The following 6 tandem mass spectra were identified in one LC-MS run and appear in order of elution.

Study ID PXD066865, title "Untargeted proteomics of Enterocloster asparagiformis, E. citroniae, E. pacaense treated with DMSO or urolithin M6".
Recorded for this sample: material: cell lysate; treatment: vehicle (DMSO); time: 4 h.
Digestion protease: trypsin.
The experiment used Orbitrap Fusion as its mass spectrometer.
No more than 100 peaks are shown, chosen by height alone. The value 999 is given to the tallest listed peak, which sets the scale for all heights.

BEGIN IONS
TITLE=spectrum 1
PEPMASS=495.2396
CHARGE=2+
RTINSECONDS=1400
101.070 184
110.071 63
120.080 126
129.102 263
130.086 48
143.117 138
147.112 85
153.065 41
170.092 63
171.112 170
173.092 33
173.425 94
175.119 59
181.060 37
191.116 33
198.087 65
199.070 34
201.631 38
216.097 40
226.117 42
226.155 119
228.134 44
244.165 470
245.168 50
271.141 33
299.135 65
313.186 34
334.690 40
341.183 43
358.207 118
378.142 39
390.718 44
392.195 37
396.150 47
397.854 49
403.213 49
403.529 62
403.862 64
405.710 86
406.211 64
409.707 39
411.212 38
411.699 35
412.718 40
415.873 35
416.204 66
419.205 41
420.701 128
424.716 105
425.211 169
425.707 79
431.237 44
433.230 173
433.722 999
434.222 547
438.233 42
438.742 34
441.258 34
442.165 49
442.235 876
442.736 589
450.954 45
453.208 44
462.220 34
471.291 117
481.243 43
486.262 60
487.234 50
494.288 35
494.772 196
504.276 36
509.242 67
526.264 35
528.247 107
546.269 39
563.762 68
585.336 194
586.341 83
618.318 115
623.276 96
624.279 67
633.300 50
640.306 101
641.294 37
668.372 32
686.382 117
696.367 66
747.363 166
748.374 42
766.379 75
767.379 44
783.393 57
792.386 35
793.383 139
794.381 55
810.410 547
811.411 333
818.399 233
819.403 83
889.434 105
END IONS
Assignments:
ion	m/z
y(1) +K	147.112
y(2) +P	244.165
y(3) +N	358.207
y(4) +I	471.291
y(5) +N	585.336
y(6) +T	686.382
y(1)-H2O	129.102
y(1)-NH3	130.086
y(2)-H2O	226.155
y(3)-NH3	341.183
y(6)-H2O	668.372
y(6)-H2O++	334.690
y(7)-NH3	783.393
y(2) iso1	245.168
y(5) iso1	586.341
First choice: [Acetyl]-M[Oxidation]NTNINPK, probability 90%
Chemical formula: C40H68N12O15S; Calculated monoisotopic mass: 988.4648 Da; Error: -0.1 ppm; Intensity explained: 16%
Probably co-isolated: VAAENGATAGK, 2+, precursor 494.76. Ions: b(2) 171.112, y(6) 504.276, y(7) 618.318, y(8) 747.363, y(9) 818.399, y(10) 889.434

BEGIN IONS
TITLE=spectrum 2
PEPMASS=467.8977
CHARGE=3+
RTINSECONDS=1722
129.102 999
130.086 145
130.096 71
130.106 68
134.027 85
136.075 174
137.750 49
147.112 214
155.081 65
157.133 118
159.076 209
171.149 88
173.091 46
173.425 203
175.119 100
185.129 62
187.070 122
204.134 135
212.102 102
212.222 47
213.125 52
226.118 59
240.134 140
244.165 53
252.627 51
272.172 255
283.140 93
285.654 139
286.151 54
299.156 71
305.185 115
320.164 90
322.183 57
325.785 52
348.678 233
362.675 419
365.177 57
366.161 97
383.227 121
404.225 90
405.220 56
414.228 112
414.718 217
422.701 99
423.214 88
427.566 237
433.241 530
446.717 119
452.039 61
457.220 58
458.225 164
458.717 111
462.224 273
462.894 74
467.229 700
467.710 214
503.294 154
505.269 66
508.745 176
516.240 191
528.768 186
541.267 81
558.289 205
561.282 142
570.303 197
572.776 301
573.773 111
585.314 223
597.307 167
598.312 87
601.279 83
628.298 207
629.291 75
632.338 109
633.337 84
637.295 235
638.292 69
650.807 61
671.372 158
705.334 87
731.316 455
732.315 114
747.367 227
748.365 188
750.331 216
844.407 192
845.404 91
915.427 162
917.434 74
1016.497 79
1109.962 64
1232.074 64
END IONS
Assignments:
ion	m/z
y(1) +K	147.112
y(2) +G	204.134
y(3) +T	305.185
y(5) +GA	433.241
y(6) +H	570.303
y(6)++	285.654
y(7) +C[+58.0055]	731.316
y(7)++	366.161
y(8) +I	844.407
y(8)++	422.701
y(9) +A	915.427
y(9)++	458.225
y(10) +T	1016.497
y(10)++	508.745
y(12)++ +GA	572.776
y(13)++ +E	637.295
b(6)	558.289
b(7) +I	671.372
b(13)++	628.298
y(1)-H2O	129.102
y(1)-NH3	130.086
b(2)-H2O	240.134
b(6)-NH3	541.267
precursor-NH3+++	462.224
y(1)-H2O iso1	130.106
y(7) iso1	732.315
y(8) iso1	845.404
First choice: KEGATAIC[+58.0055]HGATGK, probability 90%

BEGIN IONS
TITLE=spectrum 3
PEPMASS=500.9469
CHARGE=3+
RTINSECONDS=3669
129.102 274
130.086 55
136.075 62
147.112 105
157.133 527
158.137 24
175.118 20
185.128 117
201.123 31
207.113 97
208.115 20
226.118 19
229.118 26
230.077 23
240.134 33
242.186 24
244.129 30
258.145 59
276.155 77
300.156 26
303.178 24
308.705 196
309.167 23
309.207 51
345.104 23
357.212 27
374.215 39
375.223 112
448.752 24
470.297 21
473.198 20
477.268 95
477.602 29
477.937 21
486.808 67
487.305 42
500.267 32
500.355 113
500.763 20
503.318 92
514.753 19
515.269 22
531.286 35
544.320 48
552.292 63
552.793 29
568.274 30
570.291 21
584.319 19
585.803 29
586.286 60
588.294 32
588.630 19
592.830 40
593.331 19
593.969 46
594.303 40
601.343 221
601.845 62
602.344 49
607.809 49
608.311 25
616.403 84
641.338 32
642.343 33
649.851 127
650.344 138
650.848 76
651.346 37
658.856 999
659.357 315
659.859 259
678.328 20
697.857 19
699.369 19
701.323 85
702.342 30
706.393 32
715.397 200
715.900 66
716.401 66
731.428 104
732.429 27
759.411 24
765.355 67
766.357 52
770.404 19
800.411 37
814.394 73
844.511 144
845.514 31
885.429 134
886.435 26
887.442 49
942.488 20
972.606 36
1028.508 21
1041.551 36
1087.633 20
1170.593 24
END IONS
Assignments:
ion	m/z
y(1) +K	147.112
y(2) +E	276.155
y(3) +V	375.223
y(4) +K	503.318
y(5) +I	616.403
y(5)++	308.705
y(6) +D	731.428
y(7) +L	844.511
y(8) +K	972.606
y(8)++	486.808
y(9) +D	1087.633
y(9)++	544.320
y(10)++ +N	601.343
y(11)++ +D	658.856
y(12)++ +L	715.397
y(12)+++	477.268
b(2) +AL	185.128
b(3) +D	300.156
b(7)	770.404
b(8) +D	885.429
y(1)-H2O	129.102
y(1)-NH3	130.086
y(2)-H2O	258.145
y(3)-H2O	357.212
y(10)-NH3++	592.830
y(11)-H2O++	649.851
y(11)-NH3++	650.344
y(12)-H2O++	706.393
a(2)	157.133
int LD-CO	201.123
int LD	229.118
int DN	230.077
int KL	242.186
int DK	244.129
int DND	345.104
int KLDI	470.297
int DNDK	473.198
a(2) iso1	158.137
y(5)++ iso1	309.207
y(12)+++ iso1	477.602
y(12)+++ iso2	477.937
y(8)++ iso1	487.305
y(10)-NH3++ iso1	593.331
y(10)++ iso1	601.845
y(10)++ iso2	602.344
y(11)-NH3++ iso1	650.848
y(11)-NH3++ iso2	651.346
y(11)++ iso1	659.357
y(11)++ iso2	659.859
y(12)++ iso1	715.900
y(12)++ iso2	716.401
y(6) iso1	732.429
y(7) iso1	845.514
b(8) iso1	886.435
First choice: ALDNDKLDIKVEK, probability 99%
Chemical formula: C65H113N17O23; Calculated monoisotopic mass: 1499.8195 Da; Error: -0.4 ppm; Intensity explained: 77%

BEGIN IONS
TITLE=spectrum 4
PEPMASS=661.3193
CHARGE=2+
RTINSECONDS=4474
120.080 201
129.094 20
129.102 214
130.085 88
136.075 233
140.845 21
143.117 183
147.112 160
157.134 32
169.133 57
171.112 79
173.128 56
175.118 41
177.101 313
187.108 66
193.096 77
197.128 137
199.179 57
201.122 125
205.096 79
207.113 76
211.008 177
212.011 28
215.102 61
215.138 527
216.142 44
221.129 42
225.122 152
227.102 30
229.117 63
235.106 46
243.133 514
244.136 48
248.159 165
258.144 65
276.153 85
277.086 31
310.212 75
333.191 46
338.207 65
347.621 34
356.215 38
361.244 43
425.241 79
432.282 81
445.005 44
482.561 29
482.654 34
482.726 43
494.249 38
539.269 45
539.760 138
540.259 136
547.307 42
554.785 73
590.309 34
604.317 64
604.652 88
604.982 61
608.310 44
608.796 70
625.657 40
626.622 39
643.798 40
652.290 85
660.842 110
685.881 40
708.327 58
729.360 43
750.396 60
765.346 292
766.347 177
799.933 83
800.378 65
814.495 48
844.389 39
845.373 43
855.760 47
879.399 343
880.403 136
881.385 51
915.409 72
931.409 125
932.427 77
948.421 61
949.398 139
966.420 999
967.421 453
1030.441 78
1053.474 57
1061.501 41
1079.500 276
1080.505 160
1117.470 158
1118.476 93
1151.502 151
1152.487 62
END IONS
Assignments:
ion	m/z
y(1) +K	147.112
y(2) +T	248.159
y(3) +I	361.244
y(4) +A	432.282
y(5) +D	547.307
y(6) +C[+58.0055]	708.327
y(7) +G	765.346
y(8) +N	879.399
y(9) +S	966.420
y(10) +I	1079.500
b(2) +EL	243.133
b(3) +I	356.215
y(1)-H2O	129.102
y(1)-NH3	130.085
y(9)-H2O	948.421
y(9)-NH3	949.398
y(10)-H2O	1061.501
b(2)-H2O	225.122
b(3)-H2O	338.207
b(4)-H2O	425.241
a(2)	215.138
int IS-CO	173.128
int IS	201.122
a(2) iso1	216.142
b(2) iso1	244.136
y(7) iso1	766.347
y(8) iso1	880.403
y(9) iso1	967.421
y(10) iso1	1080.505
First choice: ELISNGC[+58.0055]DAITK, probability 90%

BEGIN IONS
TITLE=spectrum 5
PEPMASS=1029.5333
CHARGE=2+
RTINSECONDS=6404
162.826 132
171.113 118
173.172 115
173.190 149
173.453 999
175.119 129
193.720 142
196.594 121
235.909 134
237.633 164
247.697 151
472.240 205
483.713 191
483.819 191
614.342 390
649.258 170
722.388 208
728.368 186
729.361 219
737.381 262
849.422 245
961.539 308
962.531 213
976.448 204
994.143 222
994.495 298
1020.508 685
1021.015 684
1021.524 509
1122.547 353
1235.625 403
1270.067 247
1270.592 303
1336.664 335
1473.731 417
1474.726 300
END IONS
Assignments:
ion	m/z
y(1) +R	175.119
y(5)	614.342
y(8) +PLH	961.539
y(9) +C[+58.0055]	1122.547
y(10) +L	1235.625
y(11) +T	1336.664
y(12) +H	1473.731
y(12)++	737.381
b(5)	472.240
b(7) +IH	722.388
b(16)++	849.422
y(12)-H2O++	728.368
precursor-H2O++	1020.508
precursor-H2O++ iso1	1021.015
precursor-H2O++ iso2	1021.524
y(12) iso1	1474.726
First choice: ASALEIHTLC[+58.0055]PLHGPVWR, probability 90%

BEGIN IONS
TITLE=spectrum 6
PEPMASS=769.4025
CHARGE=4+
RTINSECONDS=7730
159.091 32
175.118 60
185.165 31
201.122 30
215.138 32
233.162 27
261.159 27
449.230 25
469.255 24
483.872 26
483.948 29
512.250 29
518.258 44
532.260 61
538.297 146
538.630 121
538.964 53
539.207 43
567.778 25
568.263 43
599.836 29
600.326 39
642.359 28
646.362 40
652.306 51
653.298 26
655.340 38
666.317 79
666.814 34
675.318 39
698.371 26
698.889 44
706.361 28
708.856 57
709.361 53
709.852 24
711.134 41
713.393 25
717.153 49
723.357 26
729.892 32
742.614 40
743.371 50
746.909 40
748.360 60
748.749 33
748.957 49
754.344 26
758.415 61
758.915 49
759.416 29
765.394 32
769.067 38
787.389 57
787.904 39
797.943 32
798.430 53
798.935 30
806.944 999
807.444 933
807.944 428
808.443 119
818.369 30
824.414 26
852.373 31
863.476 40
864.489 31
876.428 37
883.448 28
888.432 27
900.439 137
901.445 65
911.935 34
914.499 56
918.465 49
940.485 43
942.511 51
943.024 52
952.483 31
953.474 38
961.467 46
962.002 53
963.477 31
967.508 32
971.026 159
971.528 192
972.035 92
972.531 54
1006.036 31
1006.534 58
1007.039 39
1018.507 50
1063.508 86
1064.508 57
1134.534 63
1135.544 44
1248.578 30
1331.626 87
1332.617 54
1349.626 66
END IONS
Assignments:
ion	m/z
y(1) +R	175.118
y(5)	646.362
y(10)++	599.836
y(12)++ +FI	729.892
y(13)++ +G	758.415
y(14)++ +P	806.944
y(14)+++	538.297
y(15)++ +I	863.476
y(17)++ +GT	942.511
y(18)++ +G	971.026
y(19)++ +A	1006.534
b(8)	900.439
b(9) +Y	1063.508
b(9)++	532.260
b(10) +A	1134.534
b(10)++	567.778
b(12) +GG	1248.578
b(13) +T	1349.626
b(13)++	675.318
b(27)+++	967.508
y(6)-H2O	743.371
y(14)-H2O++	797.943
y(14)-NH3++	798.430
b(13)-H2O	1331.626
b(13)-H2O++	666.317
b(14)-NH3++	723.357
a(2)	201.122
int TI	215.138
int FI-CO	233.162
int FI	261.159
int PGFINI	642.359
y(14)+++ iso1	538.630
y(14)+++ iso2	538.964
b(13)-H2O++ iso1	666.814
y(13)++ iso1	758.915
y(13)++ iso2	759.416
y(14)-NH3++ iso1	798.935
y(14)++ iso1	807.444
y(14)++ iso2	807.944
y(14)++ iso3	808.443
b(8) iso1	901.445
y(18)++ iso1	971.528
y(18)++ iso2	972.035
y(18)++ iso3	972.531
y(19)++ iso1	1007.039
b(9) iso1	1064.508
b(10) iso1	1135.544
First choice: LDVRTEGEYAGGTIPGFINIPLDSLRDR, probability 90%
Chemical formula: C135H216N38O44; Calculated monoisotopic mass: 3073.5833 Da; Error: -0.8 ppm; Intensity explained: 71%